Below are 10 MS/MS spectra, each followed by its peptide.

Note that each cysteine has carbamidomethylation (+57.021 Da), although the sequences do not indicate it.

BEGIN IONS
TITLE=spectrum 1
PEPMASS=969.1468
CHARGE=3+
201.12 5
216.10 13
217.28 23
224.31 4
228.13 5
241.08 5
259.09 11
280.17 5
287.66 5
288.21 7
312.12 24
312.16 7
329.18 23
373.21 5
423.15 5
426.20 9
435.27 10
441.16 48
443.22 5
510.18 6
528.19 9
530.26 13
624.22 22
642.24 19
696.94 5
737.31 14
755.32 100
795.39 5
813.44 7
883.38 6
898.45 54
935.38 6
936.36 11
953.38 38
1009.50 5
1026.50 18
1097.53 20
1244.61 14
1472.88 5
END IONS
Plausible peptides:
#1 TTEGTPLLDAASLDYLFAQGQYDFLR (high, 90%)
Calculated monoisotopic mass: 2904.4182 Da
Matched intensity: 22%
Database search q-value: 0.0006
Protein: Tyrosine-protein kinase JAK1 (jak1, O12990)
Measured neutral mass: 2904.419 Da
Identified fragments: 288.21 is y2 +LR, 435.27 is y3 +F, 898.45 is y7, 1026.50 is y8 +Q, 1097.53 is y9 +A, 1244.61 is y10 +F, 813.44 is b8

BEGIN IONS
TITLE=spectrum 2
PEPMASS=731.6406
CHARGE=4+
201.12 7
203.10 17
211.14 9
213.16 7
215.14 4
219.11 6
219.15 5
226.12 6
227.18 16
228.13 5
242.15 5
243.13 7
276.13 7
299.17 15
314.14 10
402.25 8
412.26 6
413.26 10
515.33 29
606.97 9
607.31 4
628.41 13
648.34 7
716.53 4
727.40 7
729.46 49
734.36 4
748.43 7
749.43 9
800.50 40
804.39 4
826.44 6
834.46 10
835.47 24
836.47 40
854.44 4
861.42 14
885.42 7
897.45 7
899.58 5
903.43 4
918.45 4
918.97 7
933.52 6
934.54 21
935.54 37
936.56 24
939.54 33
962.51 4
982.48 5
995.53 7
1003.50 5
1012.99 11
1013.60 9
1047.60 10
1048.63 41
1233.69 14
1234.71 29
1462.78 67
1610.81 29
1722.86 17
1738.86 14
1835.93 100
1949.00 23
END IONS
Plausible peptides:
#1 TTESGFTPLHIAAHYGNINVATLLLNR (high, 90%)
Calculated monoisotopic mass: 2922.5352 Da
Matched intensity: 21%
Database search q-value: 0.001
Measured neutral mass: 2922.533 Da
Identified fragments: 402.25 is y3 +LNR, 515.33 is y4 +L, 628.41 is y5 +L, 729.46 is y6 +T, 800.50 is y7 +A, 899.58 is y8 +V, 1013.60 is y9 +N, 203.10 is b2 +TT, 1012.99 is b19²⁺, 826.44 is y15-NH3²⁺, 314.14 is b3-H2O, 727.40 is precursor-NH3⁴⁺

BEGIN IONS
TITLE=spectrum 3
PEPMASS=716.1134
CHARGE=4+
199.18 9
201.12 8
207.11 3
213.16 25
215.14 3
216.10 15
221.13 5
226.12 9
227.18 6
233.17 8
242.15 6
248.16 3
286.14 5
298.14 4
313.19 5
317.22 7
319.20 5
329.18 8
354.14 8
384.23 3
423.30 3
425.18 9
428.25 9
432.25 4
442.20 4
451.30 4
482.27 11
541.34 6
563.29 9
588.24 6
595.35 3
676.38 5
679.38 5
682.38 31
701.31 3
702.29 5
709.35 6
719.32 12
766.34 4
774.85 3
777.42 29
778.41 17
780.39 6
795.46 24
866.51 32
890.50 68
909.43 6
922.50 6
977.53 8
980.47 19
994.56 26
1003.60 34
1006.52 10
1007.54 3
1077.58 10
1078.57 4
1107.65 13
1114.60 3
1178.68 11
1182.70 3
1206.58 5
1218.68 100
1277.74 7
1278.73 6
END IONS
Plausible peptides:
#1 QQNAYGGFSSTQDTVVALQALSLYATK (very high, 99%)
Calculated monoisotopic mass: 2860.4243 Da
Matched intensity: 31%
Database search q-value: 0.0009
Measured neutral mass: 2860.424 Da
Identified fragments: 248.16 is y2 +TK, 319.20 is y3 +A, 482.27 is y4 +Y, 595.35 is y5 +L, 682.38 is y6 +S, 795.46 is y7 +L, 866.51 is y8 +A, 994.56 is y9 +Q, 1107.65 is y10 +L, 1178.68 is y11 +A, 1277.74 is y12 +V, 442.20 is b4, 719.32 is b7 +YGG, 977.53 is y9-NH3, 354.14 is b3-NH3, 425.18 is b4-NH3, 588.24 is b5-NH3, 701.31 is b7-H2O, 702.29 is b7-NH3, 313.19 is int(ALQ), 384.23 is int(ALQA)

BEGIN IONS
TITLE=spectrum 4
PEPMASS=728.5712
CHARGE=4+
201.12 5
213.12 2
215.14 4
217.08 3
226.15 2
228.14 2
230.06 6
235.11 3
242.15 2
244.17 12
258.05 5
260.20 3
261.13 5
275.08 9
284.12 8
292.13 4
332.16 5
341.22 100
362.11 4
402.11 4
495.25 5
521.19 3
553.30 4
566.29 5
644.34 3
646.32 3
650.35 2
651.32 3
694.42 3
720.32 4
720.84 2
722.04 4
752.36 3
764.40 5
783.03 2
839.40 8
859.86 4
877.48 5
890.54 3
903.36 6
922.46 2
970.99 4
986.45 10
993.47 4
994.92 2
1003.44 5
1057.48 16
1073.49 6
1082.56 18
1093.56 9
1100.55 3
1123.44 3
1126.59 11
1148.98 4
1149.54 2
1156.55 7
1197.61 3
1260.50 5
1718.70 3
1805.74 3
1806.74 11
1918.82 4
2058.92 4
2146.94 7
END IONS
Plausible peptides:
#1 CNSGFSLSGSSNLHCSDDGTFKPDPPK (high, 90%)
Calculated monoisotopic mass: 2910.2549 Da
Matched intensity: 37%
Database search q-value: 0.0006
Protein: Regulator of complement activation group 2 gene 1 isoform X1 (rca2.1, A0A8M2B906)
Measured neutral mass: 2910.256 Da
Identified fragments: 244.17 is y2 +PK, 341.22 is y3 +P, 553.30 is y5 +PD, 2058.92 is y19, 1073.49 is y20²⁺ +S, 275.08 is b2 +CN, 362.11 is b3 +S, 226.15 is y2-H2O, 258.05 is b2-NH3, 402.11 is b4-NH3, 292.13 is int(SGF)

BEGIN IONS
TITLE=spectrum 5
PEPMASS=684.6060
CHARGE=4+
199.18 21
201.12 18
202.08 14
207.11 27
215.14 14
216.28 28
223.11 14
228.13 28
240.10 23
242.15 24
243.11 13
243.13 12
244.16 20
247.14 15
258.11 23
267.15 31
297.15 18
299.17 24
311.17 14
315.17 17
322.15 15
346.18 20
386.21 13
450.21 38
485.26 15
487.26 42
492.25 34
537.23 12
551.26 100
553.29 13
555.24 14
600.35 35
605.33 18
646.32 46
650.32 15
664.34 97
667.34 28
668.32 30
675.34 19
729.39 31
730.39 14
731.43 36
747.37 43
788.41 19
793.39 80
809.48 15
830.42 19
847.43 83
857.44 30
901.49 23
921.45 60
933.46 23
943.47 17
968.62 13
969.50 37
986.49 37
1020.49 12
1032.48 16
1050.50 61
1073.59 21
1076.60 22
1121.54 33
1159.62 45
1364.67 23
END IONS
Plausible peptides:
#1 YSIQLNQLQAVINSLEQELTQM(ox)R (very high, 99%)
Calculated monoisotopic mass: 2734.3960 Da
Matched intensity: 63%
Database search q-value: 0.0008
Measured neutral mass: 2734.395 Da
Identified fragments: 322.15 is y2 +M(ox)R, 450.21 is y3 +Q, 551.26 is y4 +T, 664.34 is y5 +L, 793.39 is y6 +E, 921.45 is y7 +Q, 1050.50 is y8 +E, 1364.67 is y11 +NSL, 492.25 is b4, 605.33 is b5 +L, 847.43 is b7 +NQ, 1159.62 is b10 +LQA, 386.21 is y3-CH4SO, 487.26 is y4-CH4SO, 600.35 is y5-CH4SO, 729.39 is y6-CH4SO, 857.44 is y7-CH4SO, 986.49 is y8-CH4SO, 1032.48 is y8-H2O, 346.18 is b3-H2O, 830.42 is b7-NH3, 223.11 is a2, 201.12 is int(SI), 202.08 is int(NS), 215.14 is int(LT), 228.13 is int(LN), 240.10 is int(EQ-H2O), 242.15 is int(IQ), 243.11 is int(NQ), 243.13 is int(LE), 258.11 is int(EQ), 297.15 is int(INS-H2O), 299.17 is int(QAV), 315.17 is int(INS)

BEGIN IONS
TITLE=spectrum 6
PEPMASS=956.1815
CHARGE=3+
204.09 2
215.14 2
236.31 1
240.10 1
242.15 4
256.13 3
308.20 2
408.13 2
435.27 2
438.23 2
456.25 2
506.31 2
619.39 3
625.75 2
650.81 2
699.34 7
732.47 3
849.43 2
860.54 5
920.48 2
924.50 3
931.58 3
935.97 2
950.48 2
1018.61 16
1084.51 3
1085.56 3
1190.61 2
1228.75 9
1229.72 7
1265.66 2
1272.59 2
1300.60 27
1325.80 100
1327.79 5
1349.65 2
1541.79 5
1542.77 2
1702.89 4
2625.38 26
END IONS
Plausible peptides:
#1 AGIPASSIFALHCSEPPISAQLLAFLR (high, 90%)
Calculated monoisotopic mass: 2865.5211 Da
Matched intensity: 66%
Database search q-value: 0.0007
Protein: Actin-histidine N-methyltransferase (setd3, Q7SXS7)
Measured neutral mass: 2865.523 Da
Identified fragments: 435.27 is y3 +FLR, 506.31 is y4 +A, 619.39 is y5 +L, 732.47 is y6 +L, 860.54 is y7 +Q, 931.58 is y8 +A, 1018.61 is y9 +S, 1228.75 is y11 +PI, 1325.80 is y12 +P, 1085.56 is y19²⁺, 2625.38 is y24, 242.15 is b3 +AGI, 256.13 is int(PAS), 456.25 is int(PASSI)

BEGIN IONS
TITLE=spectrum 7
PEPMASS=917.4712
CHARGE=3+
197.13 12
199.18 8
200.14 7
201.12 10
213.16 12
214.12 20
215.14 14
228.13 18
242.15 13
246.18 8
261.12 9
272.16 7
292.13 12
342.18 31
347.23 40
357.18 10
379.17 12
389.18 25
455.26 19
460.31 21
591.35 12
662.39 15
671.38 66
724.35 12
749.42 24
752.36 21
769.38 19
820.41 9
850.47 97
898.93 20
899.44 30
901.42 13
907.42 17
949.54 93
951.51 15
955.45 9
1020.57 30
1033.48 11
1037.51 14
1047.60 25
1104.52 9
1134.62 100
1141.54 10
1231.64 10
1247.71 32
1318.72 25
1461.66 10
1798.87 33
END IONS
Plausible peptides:
#1 NVQLDQAGEVSYQALNAVTSAMLTVK (very high, 99%)
Calculated monoisotopic mass: 2749.3956 Da
Matched intensity: 68%
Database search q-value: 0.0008
Protein: Titin isoform X1 (ttn.2, A0AC58GHF7)
Measured neutral mass: 2749.392 Da
Identified fragments: 246.18 is y2 +VK, 347.23 is y3 +T, 460.31 is y4 +L, 591.35 is y5 +M, 662.39 is y6 +A, 749.42 is y7 +S, 850.47 is y8 +T, 949.54 is y9 +V, 1020.57 is y10 +A, 1134.62 is y11 +N, 1247.71 is y12 +L, 1318.72 is y13 +A, 214.12 is b2 +NV, 342.18 is b3 +Q, 455.26 is b4 +L, 769.38 is b7 +DQA, 955.45 is b9 +GE, 1141.54 is b11 +VS, 752.36 is b7-NH3, 1037.51 is b10-NH3, 197.13 is int(LT-H2O), 200.14 is int(VQ-CO), 201.12 is int(VT), 215.14 is int(LT), 228.13 is int(VQ), 242.15 is int(QL), 272.16 is int(AVT), 292.13 is int(YQ), 357.18 is int(QLD)

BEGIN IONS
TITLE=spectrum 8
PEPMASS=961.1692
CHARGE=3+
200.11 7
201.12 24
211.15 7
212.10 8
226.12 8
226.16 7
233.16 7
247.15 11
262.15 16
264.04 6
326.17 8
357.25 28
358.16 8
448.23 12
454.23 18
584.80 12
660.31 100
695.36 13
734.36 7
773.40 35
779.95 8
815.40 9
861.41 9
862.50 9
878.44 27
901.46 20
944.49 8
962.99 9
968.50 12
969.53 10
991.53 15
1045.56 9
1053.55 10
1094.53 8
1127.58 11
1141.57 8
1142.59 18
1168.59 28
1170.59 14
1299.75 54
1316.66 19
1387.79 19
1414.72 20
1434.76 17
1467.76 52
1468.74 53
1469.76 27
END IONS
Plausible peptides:
#1 FIHSLQELAEFVPVEQLQIPDCIR (high, 90%)
Calculated monoisotopic mass: 2880.4844 Da
Matched intensity: 40%
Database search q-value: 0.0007
Protein: BCL2-interacting protein-like (bnipl, A8DZD4)
Measured neutral mass: 2880.486 Da
Identified fragments: 448.23 is y3 +CIR, 660.31 is y5 +PD, 773.40 is y6 +I, 901.46 is y7 +Q, 1142.59 is y9 +QL, 1467.76 is y12 +PVE, 968.50 is b8, 1168.59 is b10 +AE, 584.80 is b10²⁺, 1414.72 is b12 +FV, 233.16 is a2, 326.17 is int(PVE), 454.23 is int(PVEQ)

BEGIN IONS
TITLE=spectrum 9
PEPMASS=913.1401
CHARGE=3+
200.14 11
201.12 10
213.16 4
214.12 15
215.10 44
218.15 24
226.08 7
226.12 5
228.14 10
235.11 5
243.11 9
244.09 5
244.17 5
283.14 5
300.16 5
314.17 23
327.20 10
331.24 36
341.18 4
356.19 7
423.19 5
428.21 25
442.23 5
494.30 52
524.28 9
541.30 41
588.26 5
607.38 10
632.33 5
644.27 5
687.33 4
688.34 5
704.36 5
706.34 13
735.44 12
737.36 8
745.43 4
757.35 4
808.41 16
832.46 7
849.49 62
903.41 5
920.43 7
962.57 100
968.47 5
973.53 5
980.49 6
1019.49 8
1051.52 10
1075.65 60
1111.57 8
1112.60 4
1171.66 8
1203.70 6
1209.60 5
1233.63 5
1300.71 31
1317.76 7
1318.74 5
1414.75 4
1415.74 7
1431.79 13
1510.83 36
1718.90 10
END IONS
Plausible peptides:
#1 DVVNLYSEVSAENNQLLNQLYLAK (very high, 99%)
Calculated monoisotopic mass: 2736.3970 Da
Matched intensity: 76%
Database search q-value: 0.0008
Protein: Envoplakin (evplb, A0AC58J0P1)
Measured neutral mass: 2736.398 Da
Identified fragments: 218.15 is y2 +AK, 331.24 is y3 +L, 494.30 is y4 +Y, 607.38 is y5 +L, 735.44 is y6 +Q, 849.49 is y7 +N, 962.57 is y8 +L, 1075.65 is y9 +L, 1203.70 is y10 +Q, 1317.76 is y11 +N, 1431.79 is y12 +N, 1718.90 is y15 +SAE, 215.10 is b2 +DV, 314.17 is b3 +V, 428.21 is b4 +N, 541.30 is b5 +L, 704.36 is b6 +Y, 920.43 is b8 +SE, 1019.49 is b9 +V, 200.14 is y2-H2O, 201.12 is y2-NH3, 832.46 is y7-NH3, 1300.71 is y11-NH3, 1414.75 is y12-NH3, 524.28 is b5-NH3, 687.33 is b6-NH3, 903.41 is b8-NH3, 214.12 is int(VN), 226.08 is int(EN-H2O), 228.14 is int(NL), 243.11 is int(NQ), 244.09 is int(EN), 327.20 is int(VNL), 356.19 is int(NQL)

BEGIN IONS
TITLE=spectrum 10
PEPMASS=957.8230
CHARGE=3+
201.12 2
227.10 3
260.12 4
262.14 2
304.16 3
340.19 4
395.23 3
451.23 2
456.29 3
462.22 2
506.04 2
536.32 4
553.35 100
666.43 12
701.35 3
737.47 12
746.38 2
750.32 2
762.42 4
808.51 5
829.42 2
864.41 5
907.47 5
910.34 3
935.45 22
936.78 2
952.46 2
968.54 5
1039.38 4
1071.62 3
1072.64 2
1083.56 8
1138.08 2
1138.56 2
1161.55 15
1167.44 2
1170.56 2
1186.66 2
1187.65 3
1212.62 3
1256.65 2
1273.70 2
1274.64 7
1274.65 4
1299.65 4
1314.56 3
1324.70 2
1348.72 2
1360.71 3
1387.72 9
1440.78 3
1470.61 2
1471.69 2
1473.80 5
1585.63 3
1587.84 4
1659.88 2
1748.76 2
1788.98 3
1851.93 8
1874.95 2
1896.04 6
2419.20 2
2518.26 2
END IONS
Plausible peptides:
#1 VTLEYRPVIDSSLDAEDCAAIPPAIR (very high, 99%)
Calculated monoisotopic mass: 2870.4484 Da
Matched intensity: 50%
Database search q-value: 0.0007
Protein: Succinate dehydrogenase [ubiquinone] flavoprotein subunit, mitochondrial (sdha, Q7ZVF3)
Measured neutral mass: 2870.447 Da
Identified fragments: 456.29 is y4, 553.35 is y5 +P, 666.43 is y6 +I, 737.47 is y7 +A, 808.51 is y8 +A, 968.54 is y9 +C, 1083.56 is y10 +D, 1212.62 is y11 +E, 762.42 is b6, 1071.62 is b9 +PVI, 536.32 is b9²⁺, 1186.66 is b10 +D, 1273.70 is b11 +S, 1360.71 is b12 +S, 1473.80 is b13 +L, 1659.88 is b15 +DA, 952.46 is b17²⁺ +ED, 1256.65 is b11-NH3

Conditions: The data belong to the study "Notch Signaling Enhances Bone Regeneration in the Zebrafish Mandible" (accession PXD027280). The origin of the sample is Danio rerio. Proteins were proteolysed with trypsin. The mass spectrometer used for acquisition was Q Exactive HF. The peak lists were processed by MaxQuant, which moves fragments of known charge to their 1+ m/z.